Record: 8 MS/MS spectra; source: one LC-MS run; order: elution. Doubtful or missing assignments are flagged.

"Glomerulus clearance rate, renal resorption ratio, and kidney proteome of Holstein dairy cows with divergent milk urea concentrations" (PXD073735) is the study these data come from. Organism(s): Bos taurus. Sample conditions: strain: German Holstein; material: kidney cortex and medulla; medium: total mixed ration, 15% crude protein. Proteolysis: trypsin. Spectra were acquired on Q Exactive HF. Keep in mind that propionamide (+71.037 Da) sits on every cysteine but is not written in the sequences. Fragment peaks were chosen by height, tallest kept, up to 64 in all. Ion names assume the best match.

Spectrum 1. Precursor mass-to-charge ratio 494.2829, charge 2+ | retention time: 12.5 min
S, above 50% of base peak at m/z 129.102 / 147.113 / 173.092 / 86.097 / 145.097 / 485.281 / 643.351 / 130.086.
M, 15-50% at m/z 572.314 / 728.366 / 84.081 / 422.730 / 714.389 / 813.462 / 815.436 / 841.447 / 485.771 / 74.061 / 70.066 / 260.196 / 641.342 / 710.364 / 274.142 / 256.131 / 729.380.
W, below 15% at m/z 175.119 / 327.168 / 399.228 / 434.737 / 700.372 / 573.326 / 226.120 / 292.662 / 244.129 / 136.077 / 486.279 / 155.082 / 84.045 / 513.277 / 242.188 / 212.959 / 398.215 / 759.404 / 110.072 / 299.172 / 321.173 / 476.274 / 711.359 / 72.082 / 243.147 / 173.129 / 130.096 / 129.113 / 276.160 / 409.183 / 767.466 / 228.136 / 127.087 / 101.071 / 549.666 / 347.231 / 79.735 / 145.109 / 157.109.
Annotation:
- y1 +K, 147.113
- y2 +L, 260.196
- y3 +S, 347.231
- b3 +RLE, 399.228
- b4 +N, 513.277
- b5(2+) +A, 292.662
- b6 +G, 641.342
- b6(2+), 321.173
- b7 +S, 728.366
- b8 +L, 841.447
- y1-H2O, 129.102
- y1-NH3, 130.086
- y2-H2O, 242.188
- y6-NH3, 572.314
- y7-H2O, 700.372
- y8-H2O, 813.462
- b7-H2O, 710.364
- a1, 129.113
- parent-H2O(2+), 485.281
- parent-NH3(2+), 485.771
- imm E-H2O, 84.045
- imm K-NH3, 84.081
- imm L/I, 86.097
Putative peptide: RLENAGSLK [high]
Elemental formula: C41H74N14O14
Calculated mass: 986.5509 Da

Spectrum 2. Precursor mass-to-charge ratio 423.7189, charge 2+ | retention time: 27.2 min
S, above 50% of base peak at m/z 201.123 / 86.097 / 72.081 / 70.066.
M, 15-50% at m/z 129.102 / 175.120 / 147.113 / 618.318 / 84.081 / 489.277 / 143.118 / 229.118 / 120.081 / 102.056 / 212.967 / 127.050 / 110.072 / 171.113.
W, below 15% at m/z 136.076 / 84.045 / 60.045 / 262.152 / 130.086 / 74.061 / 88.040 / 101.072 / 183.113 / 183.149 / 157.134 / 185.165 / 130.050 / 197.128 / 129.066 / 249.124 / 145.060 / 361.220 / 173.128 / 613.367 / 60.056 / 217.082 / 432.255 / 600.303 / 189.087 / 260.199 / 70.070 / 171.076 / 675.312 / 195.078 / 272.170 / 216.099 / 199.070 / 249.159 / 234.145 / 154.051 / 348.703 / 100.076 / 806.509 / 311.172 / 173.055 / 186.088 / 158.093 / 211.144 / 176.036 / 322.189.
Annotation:
- y1 +R, 175.120
- y2 +S, 262.152
- y3 +V, 361.220
- y4 +A, 432.255
- y5 +G, 489.277
- y6 +E, 618.318
- b2 +DL, 229.118
- y1-NH3, 158.093
- y6-H2O, 600.303
- a1, 88.040
- a2, 201.123
- int(GA-CO), 101.072
- int(GA), 129.066
- int(AV-CO), 143.118
- int(AV), 171.113
- imm S, 60.045
- imm V, 72.081
- imm E-H2O, 84.045
- imm L/I, 86.097
- imm E, 102.056
Putative peptide: DLEGAVSR [high]
Elemental formula: C34H59N11O14
Calculated mass: 845.4243 Da

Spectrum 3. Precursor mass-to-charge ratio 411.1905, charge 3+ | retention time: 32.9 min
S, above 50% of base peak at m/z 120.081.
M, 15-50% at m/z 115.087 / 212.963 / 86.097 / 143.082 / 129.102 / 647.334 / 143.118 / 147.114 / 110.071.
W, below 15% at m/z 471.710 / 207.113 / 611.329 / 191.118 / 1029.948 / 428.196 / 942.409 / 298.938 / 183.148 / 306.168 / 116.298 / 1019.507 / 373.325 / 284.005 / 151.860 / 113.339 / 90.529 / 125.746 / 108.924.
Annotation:
- y1 +K, 147.114
- y6(2+), 428.196
- y7 +S, 942.409
- y7(2+), 471.710
- b2 +AA, 143.082
- y1-H2O, 129.102
- a2, 115.087
- imm H, 110.071
- imm F, 120.081
Putative peptide: AAFSCFHYSK [moderate]

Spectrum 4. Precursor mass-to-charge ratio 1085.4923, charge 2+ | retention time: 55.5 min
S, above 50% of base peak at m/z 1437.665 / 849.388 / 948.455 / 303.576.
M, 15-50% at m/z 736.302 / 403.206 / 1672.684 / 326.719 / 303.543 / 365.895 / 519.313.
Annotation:
- y3 +NNR, 403.206
- y6 +SMD, 736.302
- y7 +L, 849.388
- y8 +V, 948.455
- y13, 1437.665
Putative peptide: EM(+15.99)QSQISDTSVVLSMDNNR [high]
Elemental formula: C85H144N26O36S2
Calculated mass: 2168.9678 Da

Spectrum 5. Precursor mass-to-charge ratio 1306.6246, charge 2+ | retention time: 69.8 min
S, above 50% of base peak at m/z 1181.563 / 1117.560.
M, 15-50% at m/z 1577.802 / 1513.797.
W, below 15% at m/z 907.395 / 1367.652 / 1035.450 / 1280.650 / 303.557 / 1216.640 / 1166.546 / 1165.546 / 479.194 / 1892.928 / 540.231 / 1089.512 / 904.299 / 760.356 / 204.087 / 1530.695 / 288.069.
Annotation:
- y10, 1181.563
- y11 +V, 1280.650
- y12 +S, 1367.652
- y14 +PL, 1577.802
- b4, 479.194
- b8, 907.395
- b9 +Q, 1035.450
- y10-CH4SO, 1117.560
- y11-CH4SO, 1216.640
- y14-CH4SO, 1513.797
Putative peptide: FAMELEGEQPLSVPPSTNSM(+15.99)LYR [high]
Elemental formula: C114H178N28O38S2
Calculated mass: 2611.2298 Da

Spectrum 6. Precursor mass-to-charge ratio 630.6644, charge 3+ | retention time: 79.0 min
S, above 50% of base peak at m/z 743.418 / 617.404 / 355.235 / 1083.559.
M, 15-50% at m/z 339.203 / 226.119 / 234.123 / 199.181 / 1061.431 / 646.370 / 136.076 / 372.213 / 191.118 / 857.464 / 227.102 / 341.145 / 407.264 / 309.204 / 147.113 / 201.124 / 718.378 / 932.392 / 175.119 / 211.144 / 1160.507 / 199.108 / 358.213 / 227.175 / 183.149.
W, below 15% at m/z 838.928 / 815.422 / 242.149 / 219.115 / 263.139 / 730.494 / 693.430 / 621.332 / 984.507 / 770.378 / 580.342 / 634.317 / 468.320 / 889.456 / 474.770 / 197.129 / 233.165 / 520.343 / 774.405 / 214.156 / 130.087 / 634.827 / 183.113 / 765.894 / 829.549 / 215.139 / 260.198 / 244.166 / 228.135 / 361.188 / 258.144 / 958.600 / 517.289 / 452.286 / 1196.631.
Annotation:
- y1 +K, 147.113
- y2 +L, 260.198
- y3 +F, 407.264
- y4 +I, 520.343
- y5 +P, 617.404
- y5(2+), 309.204
- y6 +L, 730.494
- y7 +V, 829.549
- y8 +E, 958.600
- y12(2+), 743.418
- b2 +FA, 219.115
- b8, 932.392
- b9 +E, 1061.431
- b10 +V, 1160.507
- y1-NH3, 130.087
- a2, 191.118
- int(PIF), 358.213
Putative peptide: FAADHFNEEVLPIFLK [very high]
Elemental formula: C91H132N20O24
Calculated mass: 1888.9723 Da

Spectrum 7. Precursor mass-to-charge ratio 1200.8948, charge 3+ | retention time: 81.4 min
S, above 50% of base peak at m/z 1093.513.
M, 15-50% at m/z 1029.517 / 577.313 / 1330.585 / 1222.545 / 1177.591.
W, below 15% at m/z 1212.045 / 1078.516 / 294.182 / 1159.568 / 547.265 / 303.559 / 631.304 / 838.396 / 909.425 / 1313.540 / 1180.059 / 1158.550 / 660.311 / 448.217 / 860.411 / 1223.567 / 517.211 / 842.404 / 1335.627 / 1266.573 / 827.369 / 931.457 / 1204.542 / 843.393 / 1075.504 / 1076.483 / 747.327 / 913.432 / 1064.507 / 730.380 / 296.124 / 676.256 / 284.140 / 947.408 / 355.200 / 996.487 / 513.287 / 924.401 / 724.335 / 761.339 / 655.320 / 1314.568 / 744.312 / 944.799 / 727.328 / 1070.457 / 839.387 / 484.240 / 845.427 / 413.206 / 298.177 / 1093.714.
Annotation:
- y2 +FK, 294.182
- y4 +PW, 577.313
- y5 +M(+15.99), 724.335
- y6 +N, 838.396
- y7 +A, 909.425
- y9 +PS, 1093.513
- y9(2+), 547.265
- y10 +E, 1222.545
- y11 +L, 1335.627
- b4, 448.217
- b6 +PD, 660.311
- b7 +T, 761.339
- b8 +V, 860.411
- b9 +A, 931.457
- b10 +F, 1078.516
- b11 +V, 1177.591
- y7-CH4SO, 845.427
- y9-CH4SO, 1029.517
- y9-H2O, 1075.504
- y9-NH3, 1076.483
- y10-CH4SO, 1158.550
- y10-H2O, 1204.542
- b7-NH3, 744.312
- b8-H2O, 842.404
- b8-NH3, 843.393
- b9-H2O, 913.432
- b11-H2O, 1159.568
- int(PW), 284.140
- int(PIS), 298.177
- int(PISG), 355.200
- int(PDTVA), 484.240
- int(PDTVAF), 631.304
- int(PISGWN), 655.320
Putative peptide: IGYNPDTVAFVPISGWNGDDM(+15.99)LEPSANM(+15.99)PWFK [high]
Elemental formula: C164H234N38O50S2
Calculated mass: 3599.6377 Da

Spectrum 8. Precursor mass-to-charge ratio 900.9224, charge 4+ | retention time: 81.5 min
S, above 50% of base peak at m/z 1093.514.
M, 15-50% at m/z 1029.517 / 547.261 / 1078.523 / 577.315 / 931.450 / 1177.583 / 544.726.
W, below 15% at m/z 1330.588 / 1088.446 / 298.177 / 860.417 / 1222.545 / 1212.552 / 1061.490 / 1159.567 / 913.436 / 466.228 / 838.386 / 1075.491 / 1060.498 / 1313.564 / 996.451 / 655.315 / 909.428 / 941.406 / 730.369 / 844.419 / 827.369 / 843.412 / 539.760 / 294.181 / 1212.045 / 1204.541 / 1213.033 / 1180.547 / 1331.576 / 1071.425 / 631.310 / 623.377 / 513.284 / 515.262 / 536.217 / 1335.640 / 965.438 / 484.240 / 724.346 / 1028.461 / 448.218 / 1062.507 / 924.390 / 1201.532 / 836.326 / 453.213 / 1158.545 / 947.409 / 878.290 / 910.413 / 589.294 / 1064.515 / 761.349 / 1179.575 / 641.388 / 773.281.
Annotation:
- y2 +FK, 294.181
- y4 +PW, 577.315
- y5 +M(+15.99), 724.346
- y6 +N, 838.386
- y7 +A, 909.428
- y8 +S, 996.451
- y9 +P, 1093.514
- y9(2+), 547.261
- y10 +E, 1222.545
- y11 +L, 1335.640
- y21(2+), 1212.552
- b4, 448.218
- b7 +PDT, 761.349
- b8 +V, 860.417
- b9 +A, 931.450
- b10 +F, 1078.523
- b11 +V, 1177.583
- y9-CH4SO, 1029.517
- y9-H2O, 1075.491
- y9-CH4SO(2+), 515.262
- y10-H2O, 1204.541
- b9-H2O, 913.436
- b10-H2O, 1060.498
- b10-NH3, 1061.490
- b11-H2O, 1159.567
- int(PIS), 298.177
- int(PDTVA), 484.240
- int(PDTVAF), 631.310
- int(PISGWN), 655.315
Putative peptide: IGYNPDTVAFVPISGWNGDDM(+15.99)LEPSANM(+15.99)PWFK [high]
Elemental formula: C164H234N38O50S2
Calculated mass: 3599.6377 Da